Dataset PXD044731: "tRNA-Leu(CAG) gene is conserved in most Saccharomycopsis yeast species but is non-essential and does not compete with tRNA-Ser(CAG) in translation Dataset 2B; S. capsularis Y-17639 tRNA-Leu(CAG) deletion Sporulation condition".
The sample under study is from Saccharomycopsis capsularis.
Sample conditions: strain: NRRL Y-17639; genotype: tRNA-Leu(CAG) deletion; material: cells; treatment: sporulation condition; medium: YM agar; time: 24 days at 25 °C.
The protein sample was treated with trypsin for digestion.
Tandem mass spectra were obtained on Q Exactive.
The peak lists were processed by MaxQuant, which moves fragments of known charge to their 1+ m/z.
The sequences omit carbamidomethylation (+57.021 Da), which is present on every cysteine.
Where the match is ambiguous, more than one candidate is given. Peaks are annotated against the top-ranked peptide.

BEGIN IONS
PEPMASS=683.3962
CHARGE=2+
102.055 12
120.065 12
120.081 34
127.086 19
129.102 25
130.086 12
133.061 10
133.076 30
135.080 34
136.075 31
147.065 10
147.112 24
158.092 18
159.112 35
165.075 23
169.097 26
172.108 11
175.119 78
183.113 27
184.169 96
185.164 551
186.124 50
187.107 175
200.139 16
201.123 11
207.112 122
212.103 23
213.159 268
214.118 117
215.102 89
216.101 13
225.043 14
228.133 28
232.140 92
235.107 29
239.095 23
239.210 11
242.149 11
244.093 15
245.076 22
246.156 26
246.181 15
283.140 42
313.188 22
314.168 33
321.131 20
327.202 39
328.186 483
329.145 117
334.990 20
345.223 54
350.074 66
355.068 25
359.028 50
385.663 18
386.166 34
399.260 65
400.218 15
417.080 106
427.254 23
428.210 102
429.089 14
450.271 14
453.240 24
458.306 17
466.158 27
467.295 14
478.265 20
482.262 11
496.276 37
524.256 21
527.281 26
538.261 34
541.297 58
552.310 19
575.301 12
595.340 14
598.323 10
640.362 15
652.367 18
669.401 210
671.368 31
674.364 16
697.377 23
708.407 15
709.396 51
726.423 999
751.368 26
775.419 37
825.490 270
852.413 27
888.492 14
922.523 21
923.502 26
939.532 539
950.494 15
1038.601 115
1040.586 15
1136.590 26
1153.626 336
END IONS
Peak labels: no assignments
Candidate: no peptide assigned